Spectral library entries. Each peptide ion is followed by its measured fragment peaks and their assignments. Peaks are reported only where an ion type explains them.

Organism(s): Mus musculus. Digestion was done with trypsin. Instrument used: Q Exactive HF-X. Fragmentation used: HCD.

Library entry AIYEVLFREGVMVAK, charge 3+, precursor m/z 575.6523
120.081 15 immonium F
129.102 38 y1-H2O+
130.086 15 y1-NH3+
136.076 53 immonium Y
147.113 27 y1+
157.133 100 a2+
185.128 20 b2+
200.139 7 y2-H2O+
201.122 7 y2-NH3+
218.150 31 y2+
229.118 3 EV internal
265.118 19 YE-CO internal
293.112 24 YE internal
317.216 9 y3+
392.180 7 YEV internal
448.258 4 y4+
518.782 7 y9++
624.860 23 y11++
680.373 4 y12-H2O++
689.380 27 b6+
704.867 3 b12++
770.912 71 y13++
827.443 3 y14++
872.458 3 y8-NH3+
1036.547 8 y9+
1149.635 5 y10+
1160.610 4 b10-H2O+
1248.710 4 y11+
How sure: near certain

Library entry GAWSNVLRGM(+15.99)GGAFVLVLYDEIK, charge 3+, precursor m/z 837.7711
185.165 17 VL-CO internal
213.160 15 VL internal
219.149 13 FV-CO internal
247.144 15 FV internal
260.197 22 y2+
315.144 13 b3+
371.229 12 y3-H2O+
389.242 12 y3+
402.176 11 b4+
408.138 15 YDE internal
504.263 24 y4+
628.804 15 b13-NH3++
637.304 20 b13++
667.331 68 y5+
710.840 14 b14++
780.414 83 y6+
808.402 22 b16-NH3++
879.474 85 y7+
884.458 28 b8+
892.465 17 y16++
949.007 28 y17++
992.570 100 y8+
1023.557 17 y19-CH4SO++
1055.556 29 y19++
1067.077 14 y20-CH4SO++
1088.552 12 b10+
1091.613 27 y9+
1099.071 45 y20++
1145.539 16 b11+
1238.683 21 y10+
1273.598 30 b13+
How sure: near certain